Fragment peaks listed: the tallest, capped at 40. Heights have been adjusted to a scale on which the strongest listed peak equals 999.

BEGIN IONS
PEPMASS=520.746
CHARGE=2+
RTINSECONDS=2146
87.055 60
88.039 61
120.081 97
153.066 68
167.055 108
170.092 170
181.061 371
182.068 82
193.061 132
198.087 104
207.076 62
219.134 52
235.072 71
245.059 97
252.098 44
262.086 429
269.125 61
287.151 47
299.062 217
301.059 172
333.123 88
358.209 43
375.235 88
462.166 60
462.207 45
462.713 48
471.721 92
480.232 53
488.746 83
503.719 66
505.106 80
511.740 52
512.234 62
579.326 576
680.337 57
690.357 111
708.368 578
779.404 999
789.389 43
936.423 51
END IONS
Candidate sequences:
#1 NM[+15.9949]AEGFRTV [firm, 99%]
Elemental formula: C43H69N13O15S; Calculated mass: 1039.4757 Da; Share of listed intensity explained: 65%; Protein: 2'-5'-oligoadenylate synthase 3 (OAS3, Q9Y6K5); Protein positions: 990-998; Observed mass: 1039.477 Da; Order not fixed by the main ion series: N1-M2, G5-F6
Assignments:
mz,ion
779.40,y7
708.37,y6
579.33,y5
262.09,b2
690.36,y6-H2O
198.09,b2-CH4SO
245.06,b2-NH3
120.08,imm. F
333.12,b3
375.24,y3
488.75,parent-CH4SO^2+
512.23,parent-NH3^2+
269.13,b3-CH4SO
87.06,a1
462.17,b4
511.74,parent-H2O^2+
219.13,y2
462.71,b8^2+ M+1
462.21,b8^2+
358.21,y3-NH3

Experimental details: Taxonomy: Homo sapiens. Recorded for this sample: run type: fraction series; strain: SK-N-MC expressing HLA-A*02:01; material: cells; health: Ewing sarcoma; treatment: interferon gamma; dose: 100 IU/mL; time: 24 h; extract: HLA class I peptides (bb7.2 immunoprecipitation); fraction: 7. Protease treatment was omitted before the peptides were measured. Which instrument and fragmentation? Orbitrap Fusion and HCD.